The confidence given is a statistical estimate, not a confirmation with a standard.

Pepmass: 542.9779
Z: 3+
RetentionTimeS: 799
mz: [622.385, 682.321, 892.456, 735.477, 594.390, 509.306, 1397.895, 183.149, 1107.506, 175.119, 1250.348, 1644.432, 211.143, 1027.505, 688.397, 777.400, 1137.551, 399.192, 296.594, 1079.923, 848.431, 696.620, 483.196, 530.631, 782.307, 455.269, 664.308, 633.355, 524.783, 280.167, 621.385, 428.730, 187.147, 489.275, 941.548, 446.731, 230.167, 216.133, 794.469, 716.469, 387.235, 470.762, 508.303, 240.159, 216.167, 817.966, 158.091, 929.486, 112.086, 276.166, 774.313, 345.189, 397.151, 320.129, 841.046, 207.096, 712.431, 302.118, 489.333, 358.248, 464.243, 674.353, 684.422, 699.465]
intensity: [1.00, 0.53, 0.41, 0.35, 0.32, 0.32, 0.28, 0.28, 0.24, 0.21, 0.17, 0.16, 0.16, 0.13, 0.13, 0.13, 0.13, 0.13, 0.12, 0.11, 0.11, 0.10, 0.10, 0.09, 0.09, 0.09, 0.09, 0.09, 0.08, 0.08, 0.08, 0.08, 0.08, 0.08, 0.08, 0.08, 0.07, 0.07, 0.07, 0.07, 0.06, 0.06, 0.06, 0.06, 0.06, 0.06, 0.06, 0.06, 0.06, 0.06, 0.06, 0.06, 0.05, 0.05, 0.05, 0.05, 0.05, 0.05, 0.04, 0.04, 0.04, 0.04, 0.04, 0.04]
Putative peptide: [TMTpro]-FGLLPLSMTSTR
Conf.: 99%
PTMs: a TMTpro tag on the N-terminus
Formula: C67[13C]7H124N16[15N]2O20S
Mass error: -1.0 ppm
Bond coverage: 7 of 11
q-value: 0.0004
Organism: Homo sapiens
Order not fixed by the main ion series: F1-G2, P5-L6, S7-M8, T9-S10
Ions assigned:
ion	m/z
imm R-NH3	112.086
y1-NH3	158.091
y1	175.119
LP-CO internal	183.149
LP internal	211.143
y2	276.166
SMT-H2O internal	302.118
SMT internal	320.129
y3-H2O	345.189
y8²⁺	446.731
y4	464.243
b2	509.306
a3	594.390
b3	622.385
y6-H2O	664.308
y6	682.321
b4	735.477
y7-H2O	777.400
y8	892.456

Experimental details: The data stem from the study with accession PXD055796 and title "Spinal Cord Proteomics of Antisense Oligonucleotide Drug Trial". The sample material stems from Homo sapiens. The sample: run type: fraction series; material: spinal cord tissue; extract: high-pH reversed-phase peptide fraction; fraction: 49. For digestion, trypsin was used. Acquisition details: instrument Orbitrap Astral, fragmentation HCD.